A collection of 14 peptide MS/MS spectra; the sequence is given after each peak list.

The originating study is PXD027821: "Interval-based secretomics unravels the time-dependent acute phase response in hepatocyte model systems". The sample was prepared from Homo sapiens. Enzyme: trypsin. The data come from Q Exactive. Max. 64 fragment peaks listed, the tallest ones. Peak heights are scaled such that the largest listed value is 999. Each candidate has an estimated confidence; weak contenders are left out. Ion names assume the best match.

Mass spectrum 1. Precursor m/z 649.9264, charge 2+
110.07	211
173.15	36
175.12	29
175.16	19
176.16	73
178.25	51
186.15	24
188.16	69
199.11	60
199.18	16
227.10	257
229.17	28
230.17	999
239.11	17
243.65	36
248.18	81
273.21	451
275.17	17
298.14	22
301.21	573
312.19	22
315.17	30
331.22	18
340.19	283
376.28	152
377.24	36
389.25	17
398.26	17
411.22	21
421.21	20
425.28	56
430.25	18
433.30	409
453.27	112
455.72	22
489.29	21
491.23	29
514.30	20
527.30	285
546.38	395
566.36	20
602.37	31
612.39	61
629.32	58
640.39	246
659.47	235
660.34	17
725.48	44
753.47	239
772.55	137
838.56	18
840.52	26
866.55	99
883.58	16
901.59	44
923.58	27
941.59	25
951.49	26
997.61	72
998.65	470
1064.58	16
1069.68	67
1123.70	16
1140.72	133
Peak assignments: 376.28 -> y1 +K[+229.1629], 433.30 -> y2 +G, 546.38 -> y3 +I, 659.47 -> y4 +I, 772.55 -> y5 +I, 901.59 -> y6 +E, 998.65 -> y7 +P, 301.21 -> b1 +[+229.1629]-A, 398.26 -> b2 +P, 527.30 -> b3 +E, 640.39 -> b4 +I, 753.47 -> b5 +I, 866.55 -> b6 +I, 923.58 -> b7 +G, 883.58 -> y6-H2O, 273.21 -> a1, 612.39 -> a4, 725.48 -> a5, 838.56 -> a6, 199.11 -> internal PE-CO, 227.10 -> internal PE, 340.19 -> internal PEI, 453.27 -> internal PEII, 566.36 -> internal PEIII, 230.17 -> whole tag
Top hit: [+229.1629]-APEIIIGK[+229.1629] - confident, 99%
Monoisotopic mass: 1297.8375 Da
Intensity explained: 79%
Bonds covered: 7 of 7

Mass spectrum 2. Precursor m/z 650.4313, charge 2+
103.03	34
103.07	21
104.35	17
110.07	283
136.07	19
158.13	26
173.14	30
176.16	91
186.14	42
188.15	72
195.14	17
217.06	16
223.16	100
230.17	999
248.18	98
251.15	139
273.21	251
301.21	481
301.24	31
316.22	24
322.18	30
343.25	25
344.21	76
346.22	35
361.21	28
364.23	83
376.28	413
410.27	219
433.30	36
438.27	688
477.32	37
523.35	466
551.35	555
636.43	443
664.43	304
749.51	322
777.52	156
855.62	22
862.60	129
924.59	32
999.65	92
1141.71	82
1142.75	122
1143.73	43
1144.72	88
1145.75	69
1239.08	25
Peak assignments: 376.28 -> y1 +K[+229.1629], 523.35 -> y2 +F, 636.43 -> y3 +L, 749.51 -> y4 +I, 862.60 -> y5 +L, 999.65 -> y6 +H, 301.21 -> b1 +[+229.1629]-A, 438.27 -> b2 +H, 551.35 -> b3 +L, 664.43 -> b4 +I, 777.52 -> b5 +L, 924.59 -> b6 +F, 273.21 -> a1, 410.27 -> a2, 223.16 -> internal HL-CO, 251.15 -> internal HL, 364.23 -> internal HLI, 477.32 -> internal HLIL, 110.07 -> immonium H, 230.17 -> whole tag
Top hit: [+229.1629]-AHLILFK[+229.1629] - probable, 95%
Monoisotopic mass: 1298.8480 Da
Intensity explained: 84%
Bonds covered: 6 of 6

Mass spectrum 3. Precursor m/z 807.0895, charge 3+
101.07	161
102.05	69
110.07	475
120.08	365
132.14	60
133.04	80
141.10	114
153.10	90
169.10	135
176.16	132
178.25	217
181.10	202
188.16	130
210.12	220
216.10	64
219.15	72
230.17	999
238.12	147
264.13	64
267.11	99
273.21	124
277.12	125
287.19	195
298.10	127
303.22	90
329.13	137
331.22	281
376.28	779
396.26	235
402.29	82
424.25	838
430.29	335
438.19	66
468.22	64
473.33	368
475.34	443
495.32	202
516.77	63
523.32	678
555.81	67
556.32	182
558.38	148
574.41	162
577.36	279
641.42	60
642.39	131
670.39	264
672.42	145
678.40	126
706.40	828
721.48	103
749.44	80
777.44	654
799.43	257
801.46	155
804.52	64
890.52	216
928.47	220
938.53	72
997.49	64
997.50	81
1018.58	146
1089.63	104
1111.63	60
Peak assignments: 376.28 -> y1 +K[+229.1629], 475.34 -> y2 +V, 331.22 -> b1 +[+229.1629]-T, 430.29 -> b2 +V, 577.36 -> b3 +F, 706.40 -> b4 +E, 777.44 -> b5 +A, 890.52 -> b6 +L, 1018.58 -> b7 +Q, 1089.63 -> b8 +A, 558.38 -> y3-CH4SO, 672.42 -> y4-CH4SO, 938.53 -> y6-CH4SO, 303.22 -> a1, 402.29 -> a2, 678.40 -> a4, 749.44 -> a5, 329.13 -> internal PAC[+57.0215], 101.07 -> immonium Q, 110.07 -> immonium H, 120.08 -> immonium F, 133.04 -> immonium C(cam), 230.17 -> whole tag
Top hit: [+229.1629]-TVFEALQAPAC[+57.0215]HENM[+15.9949]VK[+229.1629] - confident, 99%
Monoisotopic mass: 2418.2441 Da
Intensity explained: 51%
Bonds covered: 10 of 16

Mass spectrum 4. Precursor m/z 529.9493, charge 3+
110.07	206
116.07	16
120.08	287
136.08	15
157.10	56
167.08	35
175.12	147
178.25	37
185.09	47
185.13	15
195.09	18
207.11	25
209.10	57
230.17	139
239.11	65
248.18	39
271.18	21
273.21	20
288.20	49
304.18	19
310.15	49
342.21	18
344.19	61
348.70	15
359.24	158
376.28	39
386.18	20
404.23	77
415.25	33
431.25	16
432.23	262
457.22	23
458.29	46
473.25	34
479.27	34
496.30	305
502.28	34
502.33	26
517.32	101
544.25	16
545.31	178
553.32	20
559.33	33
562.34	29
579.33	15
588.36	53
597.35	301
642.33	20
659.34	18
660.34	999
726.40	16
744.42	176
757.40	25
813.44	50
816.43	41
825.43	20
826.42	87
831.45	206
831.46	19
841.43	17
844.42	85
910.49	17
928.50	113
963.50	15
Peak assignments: 175.12 -> y1 +R, 288.20 -> y2 +L, 359.24 -> y3 +A, 496.30 -> y4 +H, 597.35 -> y5 +T, 744.42 -> y6 +F, 831.45 -> y7 +S, 928.50 -> y8 +P, 432.23 -> b2 +[+229.1629]-DS, 545.31 -> b3 +L, 660.34 -> b4 +D, 757.40 -> b5 +P, 844.42 -> b6 +S, 271.18 -> y2-NH3, 342.21 -> y3-NH3, 479.27 -> y4-NH3, 579.33 -> y5-H2O, 726.40 -> y6-H2O, 813.44 -> y7-H2O, 910.49 -> y8-H2O, 642.33 -> b4-H2O, 826.42 -> b6-H2O, 404.23 -> a2, 517.32 -> a3, 816.43 -> a6, 157.10 -> internal PS-CO, 167.08 -> internal PS-H2O, 185.09 -> internal PS, 185.13 -> internal AL, 209.10 -> internal HA, 239.11 -> internal TH, 310.15 -> internal THA, 386.18 -> internal FTH, 457.22 -> internal FTHA, 110.07 -> immonium H, 120.08 -> immonium F, 230.17 -> whole tag
Top hit: [+229.1629]-DSLDPSFTHALR - confident, 99%
Monoisotopic mass: 1586.8256 Da
Intensity explained: 86%
Bonds covered: 10 of 11

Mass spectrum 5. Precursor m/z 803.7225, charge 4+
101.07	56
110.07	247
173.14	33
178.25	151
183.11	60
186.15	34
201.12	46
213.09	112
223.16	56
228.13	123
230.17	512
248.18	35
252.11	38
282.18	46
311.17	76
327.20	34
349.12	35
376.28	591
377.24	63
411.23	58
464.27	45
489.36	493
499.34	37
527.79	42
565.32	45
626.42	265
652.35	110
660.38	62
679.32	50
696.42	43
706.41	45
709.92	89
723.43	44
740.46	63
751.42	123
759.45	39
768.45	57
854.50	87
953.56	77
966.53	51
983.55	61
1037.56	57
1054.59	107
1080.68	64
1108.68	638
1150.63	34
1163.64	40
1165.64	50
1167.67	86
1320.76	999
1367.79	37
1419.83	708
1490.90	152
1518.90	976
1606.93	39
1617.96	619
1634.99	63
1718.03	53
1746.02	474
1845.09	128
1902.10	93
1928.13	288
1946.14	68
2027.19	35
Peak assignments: 376.28 -> y1 +K[+229.1629], 489.36 -> y2 +I, 626.42 -> y3 +H, 740.46 -> y4 +N, 854.50 -> y5 +N, 983.55 -> y6 +E, 1054.59 -> y7 +A, 527.79 -> y7 2+, 1167.67 -> y8 +L, 1367.79 -> y10 +TV, 377.24 -> b1 +[+229.1629]-F, 464.27 -> b2 +S, 565.32 -> b3 +T, 652.35 -> b4 +S, 751.42 -> b5 +V, 1108.68 -> b6 +K[+229.1629], 1320.76 -> b8 +PD, 1419.83 -> b9 +V, 1518.90 -> b10 +V, 1617.96 -> b11 +V, 1746.02 -> b12 +Q, 1845.09 -> b13 +V, 1946.14 -> b14 +T, 723.43 -> y4-NH3, 966.53 -> y6-NH3, 1037.56 -> y7-NH3, 1928.13 -> b14-H2O, 2027.19 -> b15-H2O, 1080.68 -> a6, 1490.90 -> a10, 1718.03 -> a12, 183.11 -> internal VT-H2O, 201.12 -> internal VT, 213.09 -> internal PD, 228.13 -> internal VQ, 252.11 -> internal NH, 327.20 -> internal VVQ, 411.23 -> internal PDVV, 101.07 -> immonium Q, 110.07 -> immonium H, 230.17 -> whole tag
Top hit: [+229.1629]-FSTSVK[+229.1629]PDVVVQVTVLAENNHIK[+229.1629] - confident, 99%
Monoisotopic mass: 3210.8585 Da
Intensity explained: 87%
Bonds covered: 21 of 22

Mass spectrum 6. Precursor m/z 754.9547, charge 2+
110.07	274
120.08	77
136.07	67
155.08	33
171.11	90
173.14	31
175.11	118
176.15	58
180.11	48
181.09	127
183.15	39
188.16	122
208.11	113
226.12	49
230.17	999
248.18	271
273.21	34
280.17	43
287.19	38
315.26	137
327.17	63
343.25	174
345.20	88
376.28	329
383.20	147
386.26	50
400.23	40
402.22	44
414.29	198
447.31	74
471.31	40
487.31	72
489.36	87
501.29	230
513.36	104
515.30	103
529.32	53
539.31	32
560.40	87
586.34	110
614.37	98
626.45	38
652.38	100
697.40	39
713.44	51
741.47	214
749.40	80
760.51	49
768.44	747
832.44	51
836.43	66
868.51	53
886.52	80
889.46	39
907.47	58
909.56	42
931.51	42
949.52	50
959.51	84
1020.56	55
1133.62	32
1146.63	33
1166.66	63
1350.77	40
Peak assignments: 376.28 -> y1 +K[+229.1629], 489.36 -> y2 +L, 760.51 -> y5 +SAL, 345.20 -> b1 +[+229.1629]-D, 402.22 -> b2 +G, 515.30 -> b3 +L, 586.34 -> b4 +A, 749.40 -> b5 +Y, 836.43 -> b6 +S, 907.47 -> b7 +A, 1020.56 -> b8 +L, 889.46 -> b7-H2O, 487.31 -> a3, 230.17 -> whole tag
Top hit: [+229.1629]-DGLAYSALLK[+229.1629] - confident, 99%
Monoisotopic mass: 1507.9016 Da
Intensity explained: 31%
Bonds covered: 9 of 9

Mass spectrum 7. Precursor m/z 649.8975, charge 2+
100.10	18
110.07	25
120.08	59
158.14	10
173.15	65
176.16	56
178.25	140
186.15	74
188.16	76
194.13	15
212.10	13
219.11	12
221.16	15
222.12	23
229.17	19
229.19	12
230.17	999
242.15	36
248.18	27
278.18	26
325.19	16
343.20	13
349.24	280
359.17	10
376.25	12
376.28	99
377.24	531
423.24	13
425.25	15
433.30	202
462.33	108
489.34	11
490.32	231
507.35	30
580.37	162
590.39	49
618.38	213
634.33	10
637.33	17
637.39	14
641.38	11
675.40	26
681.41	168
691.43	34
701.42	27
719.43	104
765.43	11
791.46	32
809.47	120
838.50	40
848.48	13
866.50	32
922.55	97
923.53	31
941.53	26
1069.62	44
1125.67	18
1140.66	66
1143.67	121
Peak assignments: 376.28 -> y1 +K[+229.1629], 433.30 -> y2 +G, 580.37 -> y3 +F, 681.41 -> y4 +T, 809.47 -> y5 +Q, 922.55 -> y6 +I, 377.24 -> b1 +[+229.1629]-F, 490.32 -> b2 +I, 618.38 -> b3 +Q, 719.43 -> b4 +T, 866.50 -> b5 +F, 923.53 -> b6 +G, 791.46 -> y5-H2O, 701.42 -> b4-H2O, 848.48 -> b5-H2O, 349.24 -> a1, 462.33 -> a2, 590.39 -> a3, 691.43 -> a4, 838.50 -> a5, 641.38 -> prec-NH3 2+, 242.15 -> internal IQ, 325.19 -> internal IQT-H2O, 343.20 -> internal IQT, 120.08 -> immonium F, 230.17 -> whole tag
Top hit: [+229.1629]-FIQTFGK[+229.1629] - confident, 99%
Monoisotopic mass: 1297.7800 Da
Intensity explained: 78%
Bonds covered: 6 of 6

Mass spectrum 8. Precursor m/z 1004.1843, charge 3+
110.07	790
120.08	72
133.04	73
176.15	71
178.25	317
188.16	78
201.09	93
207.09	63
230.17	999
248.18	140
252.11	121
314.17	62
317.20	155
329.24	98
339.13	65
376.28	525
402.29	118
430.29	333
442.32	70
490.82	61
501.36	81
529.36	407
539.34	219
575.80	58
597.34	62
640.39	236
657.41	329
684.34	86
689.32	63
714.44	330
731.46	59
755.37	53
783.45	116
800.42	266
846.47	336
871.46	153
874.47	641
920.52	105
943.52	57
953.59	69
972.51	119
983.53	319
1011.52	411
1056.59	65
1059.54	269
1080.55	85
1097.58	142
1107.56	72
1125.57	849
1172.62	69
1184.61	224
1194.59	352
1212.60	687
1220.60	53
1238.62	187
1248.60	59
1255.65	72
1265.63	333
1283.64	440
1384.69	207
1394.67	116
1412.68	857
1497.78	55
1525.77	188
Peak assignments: 376.28 -> y1 +K[+229.1629], 539.34 -> y2 +Y, 640.39 -> y3 +T, 800.42 -> y4 +C[+57.0215], 871.46 -> y5 +A, 972.51 -> y6 +T, 1059.54 -> y7 +S, 1172.62 -> y8 +I, 317.20 -> b1 +[+229.1629]-S, 430.29 -> b2 +I, 529.36 -> b3 +V, 657.41 -> b4 +Q, 714.44 -> b5 +G, 874.47 -> b6 +C[+57.0215], 1011.52 -> b7 +H, 1125.57 -> b8 +N, 1212.60 -> b9 +S, 1283.64 -> b10 +A, 1412.68 -> b11 +E, 1525.77 -> b12 +L, 1107.56 -> b8-H2O, 1194.59 -> b9-H2O, 1265.63 -> b10-H2O, 1394.67 -> b11-H2O, 402.29 -> a2, 501.36 -> a3, 846.47 -> a6, 983.53 -> a7, 1097.58 -> a8, 1184.61 -> a9, 1255.65 -> a10, 1384.69 -> a11, 1497.78 -> a12, 201.09 -> internal AE, 252.11 -> internal HN, 314.17 -> internal AEL, 110.07 -> immonium H, 230.17 -> whole tag
Top hit: [+229.1629]-SIVQGC[+57.0215]HNSAELIAEISTAC[+57.0215]TYK[+229.1629] - confident, 99%
Monoisotopic mass: 3009.5305 Da
Intensity explained: 84%
Bonds covered: 20 of 22

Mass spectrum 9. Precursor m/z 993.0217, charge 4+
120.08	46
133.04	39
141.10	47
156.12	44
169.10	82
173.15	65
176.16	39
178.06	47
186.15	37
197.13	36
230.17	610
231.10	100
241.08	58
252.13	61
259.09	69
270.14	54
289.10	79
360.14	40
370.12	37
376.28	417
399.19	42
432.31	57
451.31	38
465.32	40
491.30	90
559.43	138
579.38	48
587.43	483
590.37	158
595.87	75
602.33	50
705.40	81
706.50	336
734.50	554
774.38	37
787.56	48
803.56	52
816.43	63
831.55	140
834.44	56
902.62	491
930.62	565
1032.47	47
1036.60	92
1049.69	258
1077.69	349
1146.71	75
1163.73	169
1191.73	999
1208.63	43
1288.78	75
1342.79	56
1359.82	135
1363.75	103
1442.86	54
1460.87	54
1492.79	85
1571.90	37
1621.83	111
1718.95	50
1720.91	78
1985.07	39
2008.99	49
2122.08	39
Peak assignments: 376.28 -> y1 +K[+229.1629], 491.30 -> y2 +D, 590.37 -> y3 +V, 705.40 -> y4 +D, 834.44 -> y5 +E, 1363.75 -> y8 +GDK[+229.1629], 1492.79 -> y9 +E, 1621.83 -> y10 +E, 1720.91 -> y11 +V, 2008.99 -> y13 +C[+57.0215]Q, 2122.08 -> y14 +L, 587.43 -> b1 +[+229.1629]-K[+229.1629], 734.50 -> b2 +F, 831.55 -> b3 +P, 930.62 -> b4 +V, 1077.69 -> b5 +F, 1191.73 -> b6 +N, 1288.78 -> b7 +P, 1359.82 -> b8 +A, 1460.87 -> b9 +T, 1718.95 -> b11 +EE, 816.43 -> y5-H2O, 1342.79 -> b8-NH3, 1442.86 -> b9-H2O, 1571.90 -> b10-H2O, 559.43 -> a1, 706.50 -> a2, 803.56 -> a3, 902.62 -> a4, 1049.69 -> a5, 1163.73 -> a6, 141.10 -> internal PA-CO, 169.10 -> internal PA, 197.13 -> internal PV, 231.10 -> internal TE, 241.08 -> internal EE-H2O, 252.13 -> internal PAT-H2O, 259.09 -> internal EE, 270.14 -> internal PAT, 289.10 -> internal C[+57.0215]Q, 360.14 -> internal TEE, 399.19 -> internal PATE, 602.33 -> internal DK[+229.1629]E, 120.08 -> immonium F, 133.04 -> immonium C(cam), 230.17 -> whole tag
Top hit: [+229.1629]-K[+229.1629]FPVFNPATEEELC[+57.0215]QVEEGDK[+229.1629]EDVDK[+229.1629] - confident, 99%
Monoisotopic mass: 3968.0536 Da
Intensity explained: 89%
Bonds covered: 21 of 25

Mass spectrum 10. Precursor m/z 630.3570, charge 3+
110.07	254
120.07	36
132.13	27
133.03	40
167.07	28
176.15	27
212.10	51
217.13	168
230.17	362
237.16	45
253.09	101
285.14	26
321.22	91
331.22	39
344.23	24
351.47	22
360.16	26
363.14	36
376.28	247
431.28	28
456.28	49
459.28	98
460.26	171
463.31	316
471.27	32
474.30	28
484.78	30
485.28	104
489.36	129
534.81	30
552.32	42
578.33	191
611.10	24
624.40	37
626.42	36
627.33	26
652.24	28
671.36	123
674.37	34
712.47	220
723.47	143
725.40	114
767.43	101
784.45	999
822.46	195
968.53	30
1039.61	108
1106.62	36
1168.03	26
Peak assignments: 376.28 -> y1 +K[+229.1629], 463.31 -> y2 +S, 578.33 -> y3 +D, 725.40 -> y4 +F, 822.46 -> y5 +P, 237.16 -> b2 2+ +[+229.1629]-SR, 784.45 -> b5 +PVD, 968.53 -> b7 +PS, 484.78 -> b7 2+, 456.28 -> b2-NH3, 767.43 -> b5-NH3, 360.16 -> internal PFD, 230.17 -> whole tag
Top hit: [+229.1629]-SRPVDPSVPFDSK[+229.1629] - confident, 99%
Monoisotopic mass: 1888.0460 Da
Intensity explained: 52%
Bonds covered: 8 of 12

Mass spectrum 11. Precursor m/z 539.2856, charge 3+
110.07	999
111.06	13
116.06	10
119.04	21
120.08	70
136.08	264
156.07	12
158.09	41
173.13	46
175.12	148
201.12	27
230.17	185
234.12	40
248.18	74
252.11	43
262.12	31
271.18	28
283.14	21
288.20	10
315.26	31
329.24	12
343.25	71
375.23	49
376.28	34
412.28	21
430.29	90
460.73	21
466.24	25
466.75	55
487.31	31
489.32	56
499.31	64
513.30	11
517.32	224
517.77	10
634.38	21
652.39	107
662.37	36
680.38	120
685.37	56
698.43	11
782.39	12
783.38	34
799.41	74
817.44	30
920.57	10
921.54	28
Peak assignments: 175.12 -> y1 +R, 288.20 -> y2 +I, 375.23 -> y3 +S, 685.37 -> y5 +FY, 799.41 -> y6 +N, 343.25 -> b1 +[+229.1629]-L, 430.29 -> b2 +S, 517.32 -> b3 +S, 680.38 -> b4 +Y, 817.44 -> b5 +H, 466.24 -> b6 2+ +N, 158.09 -> y1-NH3, 271.18 -> y2-NH3, 782.39 -> y6-NH3, 412.28 -> b2-H2O, 499.31 -> b3-H2O, 662.37 -> b4-H2O, 315.26 -> a1, 489.32 -> a3, 652.39 -> a4, 173.13 -> internal SI-CO, 201.12 -> internal SI, 234.12 -> internal NF-CO, 252.11 -> internal HN, 262.12 -> internal NF, 110.07 -> immonium H, 120.08 -> immonium F, 136.08 -> immonium Y, 230.17 -> whole tag
Top hit: [+229.1629]-LSSYHNFYSIR - confident, 99%
Monoisotopic mass: 1614.8357 Da
Intensity explained: 87%
Bonds covered: 9 of 10

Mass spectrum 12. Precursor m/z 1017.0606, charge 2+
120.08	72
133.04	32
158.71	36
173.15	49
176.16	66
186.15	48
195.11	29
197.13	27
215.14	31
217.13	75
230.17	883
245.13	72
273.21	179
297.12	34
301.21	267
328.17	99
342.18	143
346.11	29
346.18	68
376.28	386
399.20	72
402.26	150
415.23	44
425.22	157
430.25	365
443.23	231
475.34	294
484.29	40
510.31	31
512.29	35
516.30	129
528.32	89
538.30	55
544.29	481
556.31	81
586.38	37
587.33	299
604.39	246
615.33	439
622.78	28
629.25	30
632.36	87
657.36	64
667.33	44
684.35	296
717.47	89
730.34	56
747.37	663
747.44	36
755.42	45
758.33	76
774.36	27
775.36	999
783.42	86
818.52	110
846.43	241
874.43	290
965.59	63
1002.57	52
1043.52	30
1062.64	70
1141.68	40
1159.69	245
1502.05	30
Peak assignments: 376.28 -> y1 +K[+229.1629], 475.34 -> y2 +V, 604.39 -> y3 +E, 717.47 -> y4 +I, 818.52 -> y5 +T, 965.59 -> y6 +F, 1062.64 -> y7 +P, 1159.69 -> y8 +P, 301.21 -> b1 +[+229.1629]-A, 430.25 -> b2 +E, 544.29 -> b3 +N, 615.33 -> b4 +A, 775.36 -> b5 +C[+57.0215], 874.43 -> b6 +V, 586.38 -> y3-H2O, 1141.68 -> y8-H2O, 758.33 -> b5-NH3, 273.21 -> a1, 402.26 -> a2, 516.30 -> a3, 587.33 -> a4, 747.37 -> a5, 846.43 -> a6, 195.11 -> internal PP, 197.13 -> internal VP, 215.14 -> internal TI, 217.13 -> internal PF-CO, 245.13 -> internal PF, 328.17 -> internal PFT-H2O, 342.18 -> internal PPF, 346.18 -> internal PFT, 443.23 -> internal PPFT, 556.31 -> internal PPFTI, 120.08 -> immonium F, 133.04 -> immonium C(cam), 230.17 -> whole tag
Top hit: [+229.1629]-AENAC[+57.0215]VPPFTIEVK[+229.1629] - confident, 99%
Monoisotopic mass: 2032.1069 Da
Intensity explained: 83%
Bonds covered: 13 of 13

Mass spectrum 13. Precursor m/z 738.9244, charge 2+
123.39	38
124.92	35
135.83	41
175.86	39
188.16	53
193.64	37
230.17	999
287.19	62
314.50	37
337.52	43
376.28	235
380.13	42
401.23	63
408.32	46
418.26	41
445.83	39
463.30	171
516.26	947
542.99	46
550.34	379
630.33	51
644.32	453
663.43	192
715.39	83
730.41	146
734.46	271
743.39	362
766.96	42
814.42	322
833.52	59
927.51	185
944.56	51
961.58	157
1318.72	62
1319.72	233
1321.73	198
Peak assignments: 376.28 -> y1 +K[+229.1629], 463.30 -> y2 +S, 550.34 -> y3 +S, 663.43 -> y4 +I, 734.46 -> y5 +A, 833.52 -> y6 +V, 961.58 -> y7 +Q, 287.19 -> b1 +[+229.1629]-G, 401.23 -> b2 +N, 516.26 -> b3 +D, 644.32 -> b4 +Q, 743.39 -> b5 +V, 814.42 -> b6 +A, 927.51 -> b7 +I, 944.56 -> y7-NH3, 715.39 -> a5, 730.41 -> prec-NH3 2+, 230.17 -> whole tag
Top hit: [+229.1629]-GNDQVAISSK[+229.1629] - confident, 99%
Monoisotopic mass: 1475.8350 Da
Intensity explained: 82%
Bonds covered: 9 of 9

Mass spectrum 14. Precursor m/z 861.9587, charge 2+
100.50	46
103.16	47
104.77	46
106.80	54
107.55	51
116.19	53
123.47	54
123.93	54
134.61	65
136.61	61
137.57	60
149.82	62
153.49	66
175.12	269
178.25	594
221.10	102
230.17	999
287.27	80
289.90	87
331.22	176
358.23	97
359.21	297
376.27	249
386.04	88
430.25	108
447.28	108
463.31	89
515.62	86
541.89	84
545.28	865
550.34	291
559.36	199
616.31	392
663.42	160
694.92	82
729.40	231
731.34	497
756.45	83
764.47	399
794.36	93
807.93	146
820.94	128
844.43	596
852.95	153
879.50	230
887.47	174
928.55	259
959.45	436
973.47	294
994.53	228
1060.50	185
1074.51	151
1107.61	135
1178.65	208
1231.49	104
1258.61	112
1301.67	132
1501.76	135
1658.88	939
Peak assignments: 376.27 -> y1 +K[+229.1629], 463.31 -> y2 +S, 550.34 -> y3 +S, 663.42 -> y4 +L, 764.47 -> y5 +T, 879.50 -> y6 +D, 994.53 -> y7 +D, 1107.61 -> y8 +I, 1178.65 -> y9 +A, 359.21 -> b1 +[+229.1629]-E, 430.25 -> b2 +A, 545.28 -> b3 +D, 616.31 -> b4 +A, 729.40 -> b5 +I, 844.43 -> b6 +D, 959.45 -> b7 +D, 1060.50 -> b8 +T, 331.22 -> a1, 852.95 -> prec-H2O 2+, 230.17 -> whole tag
Top hit: [+229.1629]-EADAIDDTLSSK[+229.1629] - confident, 99%
Monoisotopic mass: 1721.9089 Da
Intensity explained: 52%
Bonds covered: 11 of 11